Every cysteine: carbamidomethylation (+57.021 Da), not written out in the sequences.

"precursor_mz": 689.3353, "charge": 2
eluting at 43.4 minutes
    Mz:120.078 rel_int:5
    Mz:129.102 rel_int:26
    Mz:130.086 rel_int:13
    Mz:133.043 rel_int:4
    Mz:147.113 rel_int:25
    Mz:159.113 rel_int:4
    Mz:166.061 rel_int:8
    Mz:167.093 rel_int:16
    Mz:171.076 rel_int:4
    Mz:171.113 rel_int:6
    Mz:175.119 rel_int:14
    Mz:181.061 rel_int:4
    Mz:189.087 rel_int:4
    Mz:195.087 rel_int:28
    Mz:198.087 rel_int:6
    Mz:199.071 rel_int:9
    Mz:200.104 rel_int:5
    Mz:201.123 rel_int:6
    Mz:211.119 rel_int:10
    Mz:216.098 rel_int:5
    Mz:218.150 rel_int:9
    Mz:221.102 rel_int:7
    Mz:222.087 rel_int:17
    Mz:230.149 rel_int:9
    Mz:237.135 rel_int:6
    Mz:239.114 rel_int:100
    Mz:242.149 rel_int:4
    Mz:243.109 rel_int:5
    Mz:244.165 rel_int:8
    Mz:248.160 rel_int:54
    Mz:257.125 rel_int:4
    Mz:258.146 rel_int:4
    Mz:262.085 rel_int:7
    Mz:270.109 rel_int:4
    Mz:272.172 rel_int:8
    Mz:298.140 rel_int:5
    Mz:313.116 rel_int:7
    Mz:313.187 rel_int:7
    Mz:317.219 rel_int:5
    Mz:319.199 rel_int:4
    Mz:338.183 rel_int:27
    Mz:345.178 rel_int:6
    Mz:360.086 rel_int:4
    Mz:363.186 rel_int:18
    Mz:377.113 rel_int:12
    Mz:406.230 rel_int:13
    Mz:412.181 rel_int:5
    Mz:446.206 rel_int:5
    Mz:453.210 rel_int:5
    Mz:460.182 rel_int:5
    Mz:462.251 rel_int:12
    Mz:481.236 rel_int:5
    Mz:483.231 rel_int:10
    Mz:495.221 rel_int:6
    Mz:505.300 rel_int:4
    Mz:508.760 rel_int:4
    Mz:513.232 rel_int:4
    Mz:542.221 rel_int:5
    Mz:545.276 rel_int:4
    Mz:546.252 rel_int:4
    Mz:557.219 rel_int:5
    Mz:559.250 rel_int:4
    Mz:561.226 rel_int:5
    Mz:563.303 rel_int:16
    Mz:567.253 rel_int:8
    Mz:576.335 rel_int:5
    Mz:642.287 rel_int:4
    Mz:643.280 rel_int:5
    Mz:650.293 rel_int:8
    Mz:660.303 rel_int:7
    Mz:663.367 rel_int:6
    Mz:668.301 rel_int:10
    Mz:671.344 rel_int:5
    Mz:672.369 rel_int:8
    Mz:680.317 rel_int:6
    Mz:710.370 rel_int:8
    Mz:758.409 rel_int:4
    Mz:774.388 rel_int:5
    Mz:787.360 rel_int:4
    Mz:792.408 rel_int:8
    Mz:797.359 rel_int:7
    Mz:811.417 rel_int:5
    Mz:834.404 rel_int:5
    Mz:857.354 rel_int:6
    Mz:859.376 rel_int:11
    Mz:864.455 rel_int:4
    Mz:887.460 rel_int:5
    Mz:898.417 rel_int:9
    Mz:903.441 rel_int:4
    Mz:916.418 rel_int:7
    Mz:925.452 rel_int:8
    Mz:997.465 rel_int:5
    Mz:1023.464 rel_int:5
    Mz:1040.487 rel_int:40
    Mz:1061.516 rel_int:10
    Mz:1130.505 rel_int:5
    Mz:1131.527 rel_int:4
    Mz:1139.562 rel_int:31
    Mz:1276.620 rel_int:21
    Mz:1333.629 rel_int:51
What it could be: {"THVDNTFTVDTK": "99%"}
Modifications: none
Monoisotopic mass: 1376.6572 Da
Explained intensity: 53%
Cleavages seen: 11 of 11
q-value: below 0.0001
From protein: Filamin (g.36524, A0A1B6GCS1)
Residues: 142-153
Observed mass: 1376.656 Da
Marked peaks:
120.08	imm(F)
129.10	y(1)-H2O
130.09	y(1)-NH3
147.11	y(1)
198.09	internal-NT-H2O
201.12	internal-TV
211.12	a(2)
216.10	internal-NT
221.10	b(2)-H2O
230.15	y(2)-H2O
237.14	internal-HV
239.11	b(2)
248.16	y(2)
338.18	b(3)
345.18	y(3)-H2O
363.19	y(3)
453.21	b(4)
462.25	y(4)
563.30	y(5)
567.25	b(5)
650.29	b(6)-H2O
668.30	b(6)
710.37	y(6)
797.36	b(7)-H2O
811.42	y(7)
898.42	b(8)-H2O
916.42	b(8)
925.45	y(8)
997.47	b(9)-H2O
1023.46	y(9)-NH3
1040.49	y(9)
1130.51	b(10)
1139.56	y(10)
1276.62	y(11)

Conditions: The sample: organism: Cuerna striata; material: spermatostyles (pooled from several males); extract: SDS-PAGE gel slice, in-gel tryptic digest; fraction: gel slice 2. Protease used: trypsin. The spectra were recorded on Orbitrap Fusion Lumos.